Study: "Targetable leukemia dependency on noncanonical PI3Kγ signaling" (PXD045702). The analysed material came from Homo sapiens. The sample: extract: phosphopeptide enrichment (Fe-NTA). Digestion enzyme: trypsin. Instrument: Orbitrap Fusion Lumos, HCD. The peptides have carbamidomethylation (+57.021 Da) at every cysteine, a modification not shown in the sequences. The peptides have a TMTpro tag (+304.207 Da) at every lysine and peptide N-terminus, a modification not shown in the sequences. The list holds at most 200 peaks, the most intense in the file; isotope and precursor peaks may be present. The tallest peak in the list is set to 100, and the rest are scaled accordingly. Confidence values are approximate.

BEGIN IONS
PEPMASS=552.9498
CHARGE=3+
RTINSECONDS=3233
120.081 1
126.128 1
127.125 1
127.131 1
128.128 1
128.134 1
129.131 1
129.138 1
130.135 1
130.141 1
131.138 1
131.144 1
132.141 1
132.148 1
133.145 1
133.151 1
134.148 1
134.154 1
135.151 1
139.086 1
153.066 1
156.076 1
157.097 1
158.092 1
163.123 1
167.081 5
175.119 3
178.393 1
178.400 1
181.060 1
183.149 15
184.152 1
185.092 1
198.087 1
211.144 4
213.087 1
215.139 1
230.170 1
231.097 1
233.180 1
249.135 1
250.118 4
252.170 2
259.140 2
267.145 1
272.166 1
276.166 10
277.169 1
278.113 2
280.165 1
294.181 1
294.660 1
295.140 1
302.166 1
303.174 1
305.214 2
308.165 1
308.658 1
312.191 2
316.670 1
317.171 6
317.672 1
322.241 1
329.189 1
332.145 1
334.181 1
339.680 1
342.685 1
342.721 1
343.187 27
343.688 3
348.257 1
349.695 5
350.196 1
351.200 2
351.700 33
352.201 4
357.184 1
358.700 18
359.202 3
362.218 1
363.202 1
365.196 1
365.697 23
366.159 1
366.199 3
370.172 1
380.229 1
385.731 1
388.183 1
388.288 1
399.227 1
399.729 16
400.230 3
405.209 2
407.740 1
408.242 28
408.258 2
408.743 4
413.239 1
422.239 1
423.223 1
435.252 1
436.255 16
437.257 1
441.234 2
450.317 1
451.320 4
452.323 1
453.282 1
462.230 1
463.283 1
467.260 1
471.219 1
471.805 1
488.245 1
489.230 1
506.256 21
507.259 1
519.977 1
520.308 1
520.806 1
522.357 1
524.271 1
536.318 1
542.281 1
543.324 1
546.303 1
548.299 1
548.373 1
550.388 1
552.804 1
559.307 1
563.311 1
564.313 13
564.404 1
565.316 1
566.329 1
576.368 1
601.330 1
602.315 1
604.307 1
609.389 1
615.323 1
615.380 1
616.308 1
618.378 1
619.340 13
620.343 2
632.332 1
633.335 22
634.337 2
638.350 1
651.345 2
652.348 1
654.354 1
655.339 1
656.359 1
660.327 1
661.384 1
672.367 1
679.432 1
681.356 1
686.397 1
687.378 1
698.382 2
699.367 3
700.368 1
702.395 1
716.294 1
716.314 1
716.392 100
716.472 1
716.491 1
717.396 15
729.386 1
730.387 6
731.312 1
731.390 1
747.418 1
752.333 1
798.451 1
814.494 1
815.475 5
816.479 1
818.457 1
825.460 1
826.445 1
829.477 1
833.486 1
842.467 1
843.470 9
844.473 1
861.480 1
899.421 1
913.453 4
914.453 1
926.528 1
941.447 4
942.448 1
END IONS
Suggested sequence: MQS(+79.97)PIPLTETR
ID confidence: 99%
Mods: phosphorylation on S3
Intensity explained: 59%
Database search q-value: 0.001
From protein: Cytoplasmic tRNA 2-thiolation protein 2 (CTU2, Q2VPK5)
Residues: 417-427
Protein's organism: Homo sapiens
Precursor neutral mass: 1655.828 Da
Peptide ends: one end was not made by the enzyme
Stretches of unproven order: none
Assigned peaks:
ion	m/z
y_1	175.119
y_2	276.166
y_3	405.209
y_4	506.256
y_5	619.340
y_6	716.392
y_6++	358.700
y_7	829.477
y_8	926.528
b_1	436.255
b_2	564.313
b_3	731.312
b_5	941.447
y_1-NH3	158.092
y_2-NH3	259.140
y_3-NH3	388.183
y_4-H2O	488.245
y_4-NH3	489.230
y_5-H2O	601.330
y_5-NH3	602.315
y_6-H2O	698.382
y_6-NH3	699.367
y_6-H2O++	349.695
b_2-H2O	546.303
b_3-H3PO4	633.335
b_4-H3PO4	730.387
b_5-H3PO4	843.470
a_1	408.258
a_2	536.318
a_5	913.453
PI-CO internal	183.149
PI internal	211.144
TE-H2O internal	213.087
LT internal	215.139
TE internal	231.097
PLT-H2O internal	294.181
PLT internal	312.191
TET internal	332.145
PLTE internal	441.234
PLTET internal	542.281
cleaved tag	305.214
tag reporter	126.128
tag reporter	127.125
tag reporter	127.131
tag reporter	128.128
tag reporter	128.134
tag reporter	129.131
tag reporter	129.138
tag reporter	130.135
tag reporter	130.141
tag reporter	131.138
tag reporter	131.144
tag reporter	132.141
tag reporter	132.148
tag reporter	133.145
tag reporter	133.151
tag reporter	134.148
tag reporter	134.154
tag reporter	135.151
PI-CO internal isotope	184.152
y_2 isotope	277.169
y_6-H2O++ isotope	350.196
y_6++ isotope	359.202
b_1 isotope	437.257
y_4 isotope	507.259
b_2 isotope	565.316
y_5 isotope	620.343
b_3-H3PO4 isotope	634.337
y_6-NH3 isotope	700.368
y_6 isotope	717.396
b_4-H3PO4 isotope	731.390
b_5-H3PO4 isotope	844.473
a_5 isotope	914.453
b_5 isotope	942.448